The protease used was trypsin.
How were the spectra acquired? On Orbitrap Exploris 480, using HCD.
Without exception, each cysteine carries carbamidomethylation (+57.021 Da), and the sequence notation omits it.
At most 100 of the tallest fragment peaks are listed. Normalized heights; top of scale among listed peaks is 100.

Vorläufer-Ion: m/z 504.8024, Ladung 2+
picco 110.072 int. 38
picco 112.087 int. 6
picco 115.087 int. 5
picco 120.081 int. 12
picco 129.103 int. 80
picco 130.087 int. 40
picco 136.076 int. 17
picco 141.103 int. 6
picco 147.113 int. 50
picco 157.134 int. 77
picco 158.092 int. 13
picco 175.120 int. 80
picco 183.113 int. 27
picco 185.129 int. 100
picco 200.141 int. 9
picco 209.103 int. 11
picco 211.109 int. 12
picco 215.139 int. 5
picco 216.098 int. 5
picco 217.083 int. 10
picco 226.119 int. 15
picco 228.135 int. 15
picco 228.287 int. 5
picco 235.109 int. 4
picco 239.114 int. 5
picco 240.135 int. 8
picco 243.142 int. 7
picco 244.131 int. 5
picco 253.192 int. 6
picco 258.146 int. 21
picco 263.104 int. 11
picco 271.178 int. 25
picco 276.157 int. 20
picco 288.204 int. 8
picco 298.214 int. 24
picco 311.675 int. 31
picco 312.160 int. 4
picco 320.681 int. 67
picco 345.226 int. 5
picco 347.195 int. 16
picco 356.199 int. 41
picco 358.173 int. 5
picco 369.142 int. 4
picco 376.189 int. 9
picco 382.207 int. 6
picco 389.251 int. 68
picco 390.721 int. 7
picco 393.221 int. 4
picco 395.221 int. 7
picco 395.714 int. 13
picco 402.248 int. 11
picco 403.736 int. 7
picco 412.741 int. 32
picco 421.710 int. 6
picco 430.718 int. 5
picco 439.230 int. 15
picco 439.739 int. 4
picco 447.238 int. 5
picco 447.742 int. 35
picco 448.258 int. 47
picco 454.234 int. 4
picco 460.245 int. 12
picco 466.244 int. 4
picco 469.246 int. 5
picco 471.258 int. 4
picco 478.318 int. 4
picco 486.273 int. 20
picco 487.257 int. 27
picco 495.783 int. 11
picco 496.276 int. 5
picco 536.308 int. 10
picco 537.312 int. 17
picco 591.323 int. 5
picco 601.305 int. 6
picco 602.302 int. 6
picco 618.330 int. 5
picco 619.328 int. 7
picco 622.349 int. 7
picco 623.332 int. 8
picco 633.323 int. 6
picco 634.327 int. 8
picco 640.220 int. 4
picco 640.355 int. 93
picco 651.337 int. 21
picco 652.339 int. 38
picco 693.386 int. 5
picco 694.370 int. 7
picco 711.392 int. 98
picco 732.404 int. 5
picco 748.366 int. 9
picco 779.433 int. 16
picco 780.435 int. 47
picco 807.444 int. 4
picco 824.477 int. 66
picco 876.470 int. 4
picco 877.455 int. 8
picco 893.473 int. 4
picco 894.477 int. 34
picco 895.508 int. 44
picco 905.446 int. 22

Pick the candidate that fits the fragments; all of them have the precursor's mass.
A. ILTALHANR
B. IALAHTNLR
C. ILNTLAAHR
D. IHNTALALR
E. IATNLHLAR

Option: B; peptide: IALAHTNLR. Ion types: b and y; matched: 3 for A, 13 for B, 3 for C, 5 for D and 6 for E.

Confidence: secure
Annotated peaks: 110.07 is H immonium | 112.09 is R-17 immonium | 157.13 is a(2) | 158.09 is y(1)-17 | 175.12 is y(1) | 185.13 is b(2) | 200.14 is internal-NL-28 | 209.10 is internal-AH | 216.10 is internal-TN | 228.14 is internal-NL | 239.11 is internal-HT | 271.18 is y(2)-17 | 288.20 is y(2) | 298.21 is b(3) | 311.68 is y(5)-18^2+ | 320.68 is y(5)^2+ | 347.20 is y(6)-18^2+ | 356.20 is y(6)^2+ | 402.25 is y(3) | 403.74 is y(7)-18^2+ | 412.74 is y(7)^2+ | 448.26 is y(8)^2+ | 466.24 is internal-HTNL | 486.27 is y(4)-17 | 622.35 is y(5)-18 | 623.33 is y(5)-17 | 640.36 is y(5) | 693.39 is y(6)-18 | 694.37 is y(6)-17 | 711.39 is y(6) | 807.44 is y(7)-17 | 824.48 is y(7) | 895.51 is y(8)